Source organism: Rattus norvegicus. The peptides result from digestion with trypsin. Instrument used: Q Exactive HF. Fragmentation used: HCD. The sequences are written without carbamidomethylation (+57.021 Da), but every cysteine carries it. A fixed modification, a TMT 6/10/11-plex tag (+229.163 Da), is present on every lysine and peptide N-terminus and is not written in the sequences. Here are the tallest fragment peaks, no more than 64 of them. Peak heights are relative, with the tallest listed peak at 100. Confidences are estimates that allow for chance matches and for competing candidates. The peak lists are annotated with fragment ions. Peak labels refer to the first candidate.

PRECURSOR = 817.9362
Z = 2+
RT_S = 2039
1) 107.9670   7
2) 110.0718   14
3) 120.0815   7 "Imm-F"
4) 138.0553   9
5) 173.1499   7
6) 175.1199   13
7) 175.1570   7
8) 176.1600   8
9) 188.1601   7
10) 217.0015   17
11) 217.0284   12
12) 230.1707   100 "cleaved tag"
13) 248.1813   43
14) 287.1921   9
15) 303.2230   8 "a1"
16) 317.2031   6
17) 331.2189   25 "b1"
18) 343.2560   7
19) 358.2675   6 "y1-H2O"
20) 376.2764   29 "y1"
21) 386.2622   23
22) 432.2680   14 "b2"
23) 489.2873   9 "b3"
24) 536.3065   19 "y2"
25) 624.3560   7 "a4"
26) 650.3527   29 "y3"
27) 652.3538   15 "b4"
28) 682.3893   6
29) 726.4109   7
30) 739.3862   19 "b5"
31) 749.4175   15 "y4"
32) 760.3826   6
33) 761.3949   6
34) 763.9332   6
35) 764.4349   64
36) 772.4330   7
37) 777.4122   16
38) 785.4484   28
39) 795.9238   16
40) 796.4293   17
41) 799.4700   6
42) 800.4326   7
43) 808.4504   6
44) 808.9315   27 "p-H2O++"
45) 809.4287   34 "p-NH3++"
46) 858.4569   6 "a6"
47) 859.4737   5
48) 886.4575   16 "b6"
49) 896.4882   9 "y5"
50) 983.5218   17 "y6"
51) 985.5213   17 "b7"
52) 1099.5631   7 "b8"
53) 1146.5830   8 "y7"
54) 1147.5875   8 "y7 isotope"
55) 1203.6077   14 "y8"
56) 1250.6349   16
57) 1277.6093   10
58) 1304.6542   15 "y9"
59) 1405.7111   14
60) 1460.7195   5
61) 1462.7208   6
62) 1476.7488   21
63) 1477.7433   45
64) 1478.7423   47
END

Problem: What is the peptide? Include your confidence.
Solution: TTGYSFVNCK
Confidence: 99%
Close rivals: none